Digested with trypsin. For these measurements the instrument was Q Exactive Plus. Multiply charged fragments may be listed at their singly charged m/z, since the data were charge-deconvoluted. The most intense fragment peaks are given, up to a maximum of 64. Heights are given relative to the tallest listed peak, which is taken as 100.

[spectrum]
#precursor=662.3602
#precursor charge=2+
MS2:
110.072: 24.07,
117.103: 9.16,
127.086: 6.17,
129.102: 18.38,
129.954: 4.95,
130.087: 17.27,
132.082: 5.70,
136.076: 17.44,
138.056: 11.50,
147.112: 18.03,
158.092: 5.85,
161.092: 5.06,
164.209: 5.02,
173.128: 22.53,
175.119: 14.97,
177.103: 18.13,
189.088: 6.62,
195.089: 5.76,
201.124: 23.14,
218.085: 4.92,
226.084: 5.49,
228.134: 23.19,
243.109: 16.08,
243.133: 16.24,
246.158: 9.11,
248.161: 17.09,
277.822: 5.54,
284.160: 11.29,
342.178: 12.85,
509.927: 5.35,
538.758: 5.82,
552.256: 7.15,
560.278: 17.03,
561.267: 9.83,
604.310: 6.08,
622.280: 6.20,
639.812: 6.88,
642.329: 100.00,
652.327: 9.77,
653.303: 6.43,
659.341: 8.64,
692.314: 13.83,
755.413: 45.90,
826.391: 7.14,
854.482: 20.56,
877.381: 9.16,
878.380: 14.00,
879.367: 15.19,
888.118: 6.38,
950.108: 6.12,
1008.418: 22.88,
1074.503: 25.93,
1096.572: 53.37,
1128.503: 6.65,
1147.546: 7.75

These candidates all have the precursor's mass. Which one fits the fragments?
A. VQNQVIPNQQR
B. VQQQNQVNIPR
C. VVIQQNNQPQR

A, i.e. VQNQVIPNQQR. Matching b and y ions: 7 for A, 3 for B and 2 for C.

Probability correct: 99%
Matched peaks: 158.092 (y1-NH3), 175.119 (y1), 228.134 (b2), 342.178 (b3), 604.310 (y10-NH3(2+)), 642.329 (y5), 755.413 (y6), 854.482 (y7), 1096.572 (y9)